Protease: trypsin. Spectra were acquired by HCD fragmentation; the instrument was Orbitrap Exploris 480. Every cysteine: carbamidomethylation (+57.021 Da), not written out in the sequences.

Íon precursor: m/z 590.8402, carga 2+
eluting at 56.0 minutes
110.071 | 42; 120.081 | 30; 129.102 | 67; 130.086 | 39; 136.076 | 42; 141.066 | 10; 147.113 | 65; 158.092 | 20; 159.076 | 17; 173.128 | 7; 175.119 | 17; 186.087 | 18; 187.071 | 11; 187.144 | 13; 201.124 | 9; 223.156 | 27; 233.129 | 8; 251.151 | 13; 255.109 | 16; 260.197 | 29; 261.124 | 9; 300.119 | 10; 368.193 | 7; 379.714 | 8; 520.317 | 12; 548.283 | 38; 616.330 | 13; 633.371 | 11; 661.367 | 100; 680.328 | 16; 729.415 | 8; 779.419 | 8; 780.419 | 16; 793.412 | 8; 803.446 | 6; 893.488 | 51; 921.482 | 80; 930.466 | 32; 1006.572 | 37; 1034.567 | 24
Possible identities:
* RVYELPYLK [99%]
Mods: none | Share of listed intensity explained: 62% | Precursor neutral mass: 1179.666 Da | Stretches of unproven order: R1-E4
Explained peaks:
- b5, 661.37
- b7, 921.48
- y1-H2O, 129.10
- y1, 147.11
- a7, 893.49
- imm. Y, 136.08
- y1-NH3, 130.09
- b4, 548.28
- a8, 1006.57
- y2, 260.20
- b8, 1034.57
- y4, 520.32
- a5, 633.37
- int. PY, 261.12
- b6²⁺, 379.71
- int. PY-CO, 233.13